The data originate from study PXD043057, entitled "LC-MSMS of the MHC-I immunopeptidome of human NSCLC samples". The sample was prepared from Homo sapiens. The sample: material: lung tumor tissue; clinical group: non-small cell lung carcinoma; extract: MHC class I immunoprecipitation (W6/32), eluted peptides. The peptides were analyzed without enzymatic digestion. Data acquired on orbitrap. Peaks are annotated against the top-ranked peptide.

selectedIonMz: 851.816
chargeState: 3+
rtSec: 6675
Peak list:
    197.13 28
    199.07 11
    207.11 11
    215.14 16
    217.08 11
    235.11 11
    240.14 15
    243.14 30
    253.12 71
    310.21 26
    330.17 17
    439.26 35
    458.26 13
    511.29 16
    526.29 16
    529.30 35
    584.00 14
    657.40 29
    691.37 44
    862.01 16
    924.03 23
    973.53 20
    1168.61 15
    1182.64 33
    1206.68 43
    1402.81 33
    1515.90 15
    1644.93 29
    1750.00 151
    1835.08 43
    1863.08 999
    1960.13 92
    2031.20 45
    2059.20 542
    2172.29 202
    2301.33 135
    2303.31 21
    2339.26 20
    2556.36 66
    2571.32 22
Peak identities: y2 = 253.12, y6 = 691.37, b3 = 330.17, b4 = 458.26, b5 = 529.30, b6 = 657.40, b11 = 1182.64, b16 = 1750.00, b17 = 1863.08, b18 = 1960.13, b19 = 2059.20, b20 = 2172.29, b21 = 2301.33, y2-H2O = 235.11, b5-H2O = 511.29, a17 = 1835.08, a19 = 2031.20, internal PV = 197.13, internal SE-H2O = 199.07, internal LE-CO = 215.14, internal SE = 217.08, internal LE = 243.14, internal LPV = 310.21, internal PVLE = 439.26, internal PVLES = 526.29
Candidate peptides:
1. LSEKAKPALEDLRQGLLPVLESF (very high, 99%)
Chemical formula: C116H193N29O35 | Calculated mass: 2552.4214 Da | Bonds covered: 11 of 22 | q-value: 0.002 | Protein: Apolipoprotein A-I (APOA1, P02647) | Protein positions: 227-249 | Protein's organism: Homo sapiens | Stretches of unproven order: L1-E3, P7-D11, L12-L16, S22-F23